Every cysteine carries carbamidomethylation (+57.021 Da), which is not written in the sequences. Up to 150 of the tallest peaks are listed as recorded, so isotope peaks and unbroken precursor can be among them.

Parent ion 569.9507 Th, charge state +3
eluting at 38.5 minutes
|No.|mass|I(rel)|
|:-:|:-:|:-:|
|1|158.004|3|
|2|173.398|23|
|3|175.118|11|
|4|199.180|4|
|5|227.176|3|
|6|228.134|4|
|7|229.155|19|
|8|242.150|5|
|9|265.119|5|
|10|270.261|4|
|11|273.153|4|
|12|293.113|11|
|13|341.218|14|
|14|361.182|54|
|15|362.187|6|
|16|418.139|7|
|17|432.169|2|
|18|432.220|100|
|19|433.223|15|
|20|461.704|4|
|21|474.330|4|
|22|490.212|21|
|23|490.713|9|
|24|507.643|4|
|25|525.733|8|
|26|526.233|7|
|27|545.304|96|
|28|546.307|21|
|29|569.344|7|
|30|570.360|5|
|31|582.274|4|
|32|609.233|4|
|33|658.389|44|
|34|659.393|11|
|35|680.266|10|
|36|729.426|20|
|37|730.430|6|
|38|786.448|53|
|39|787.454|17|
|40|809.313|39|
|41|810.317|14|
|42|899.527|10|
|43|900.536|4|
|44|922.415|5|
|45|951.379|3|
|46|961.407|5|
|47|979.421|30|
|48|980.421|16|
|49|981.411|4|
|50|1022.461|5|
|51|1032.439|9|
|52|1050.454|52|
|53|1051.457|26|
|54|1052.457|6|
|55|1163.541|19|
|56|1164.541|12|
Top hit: YQ[Deamidated]VCGAELGALLAGER, probability 98%
Precursor mass error: +0.3 ppm
Cleavages seen: 11 of 15
Measured neutral mass: 1706.830 Da
Residues the ladder does not order: Y1-Q2, V3-G5, G14-E15
Peak labels: 432.220 is y4 | 545.304 is y5 | 361.182 is y3 | 786.448 is y8 | 1050.454 is b10 | 658.389 is y6 | 809.313 is b7 | 979.421 is b9 | 1051.457 is b10 M+1 | 546.307 is y5 M+1 | 729.426 is y7 | 1163.541 is b11 | 787.454 is y8 M+1 | 980.421 is b9 M+1 | 433.223 is y4 M+1 | 810.317 is b7 M+1 | 1164.541 is b11 M+1 | 175.118 is y1 | 659.393 is y6 M+1 | 293.113 is b2 | 899.527 is y9 | 680.266 is b6 | 1032.439 is b10-H2O | 418.139 is internal-CGAE | 362.187 is y3 M+1 | 1052.457 is b10 M+2 | 730.430 is y7 M+1 | 265.119 is a2 | 961.407 is b9-H2O | 1022.461 is a10 | 242.150 is internal-LGA | 273.153 is y5++ | 900.536 is y9 M+1 | 609.233 is b5 | 199.180 is internal-LL-CO | 227.176 is internal-LL

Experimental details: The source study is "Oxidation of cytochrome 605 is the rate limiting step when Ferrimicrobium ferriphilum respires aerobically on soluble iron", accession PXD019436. In terms of species, the sample is from Ferrimicrobium acidiphilum DSM 19497. Experimental condition: run type: fraction series; strain: DSM 19497; material: cells; fraction: basic reverse phase fraction 10. The digest was prepared with trypsin. MS/MS on Orbitrap Fusion, fragmentation by HCD.